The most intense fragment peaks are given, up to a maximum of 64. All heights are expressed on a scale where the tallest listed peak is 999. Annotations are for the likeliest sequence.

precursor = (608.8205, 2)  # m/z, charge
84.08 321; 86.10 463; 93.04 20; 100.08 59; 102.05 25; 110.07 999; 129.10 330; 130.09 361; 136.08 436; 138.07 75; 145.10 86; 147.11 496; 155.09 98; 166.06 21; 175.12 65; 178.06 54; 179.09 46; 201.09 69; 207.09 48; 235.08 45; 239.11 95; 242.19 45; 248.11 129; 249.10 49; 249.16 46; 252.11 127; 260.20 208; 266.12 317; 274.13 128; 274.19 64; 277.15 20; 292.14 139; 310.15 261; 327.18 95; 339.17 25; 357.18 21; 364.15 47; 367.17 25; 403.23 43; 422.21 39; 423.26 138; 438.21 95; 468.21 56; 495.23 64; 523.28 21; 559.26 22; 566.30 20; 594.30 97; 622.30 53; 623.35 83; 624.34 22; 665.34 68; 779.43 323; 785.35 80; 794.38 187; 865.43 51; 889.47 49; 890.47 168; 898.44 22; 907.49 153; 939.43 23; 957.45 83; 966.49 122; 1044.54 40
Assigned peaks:
110.07  immonium H
147.11  y1
86.10  immonium L/I
136.08  immonium Y
130.09  y1-NH3
129.10  y1-H2O
779.43  y7
84.08  immonium K-NH3
266.12  int. HQ
310.15  b3
260.20  y2
794.38  b8
890.47  y8-NH3
907.49  y8
292.14  b3-H2O
423.26  y3
594.30  b6
239.11  b5-H2O++
438.21  b4
145.10  a2
957.45  b9
201.09  int. AE
665.34  b7
495.23  b5
889.47  y8-H2O
364.15  int. AEY
249.16  int. YL-CO
242.19  y2-H2O
1044.54  y9
422.21  int. HQGV
367.17  int. THQ
102.05  immonium E
939.43  b9-H2O
357.18  int. GVAE
277.15  int. YL
ID: ATHQGVAEYLK (confidence 99%)
Mods: none; Calculated mass: 1215.6248 Da; Precursor error: +1.4 ppm; Matched intensity: 78%; Backbone bonds with an ion: 9 of 10; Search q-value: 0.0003; Source protein: Alkyl hydroperoxide reductase C (ahpC, P21762); Species: Helicobacter pylori; Precursor neutral mass: 1215.626 Da

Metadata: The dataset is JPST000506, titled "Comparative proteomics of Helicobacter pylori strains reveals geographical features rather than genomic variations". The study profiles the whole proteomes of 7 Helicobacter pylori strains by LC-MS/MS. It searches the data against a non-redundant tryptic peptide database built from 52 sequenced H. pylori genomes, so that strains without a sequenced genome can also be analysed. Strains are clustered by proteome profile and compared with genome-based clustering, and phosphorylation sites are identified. Experimental condition: organism: Helicobacter pylori. The sample was digested using trypsin.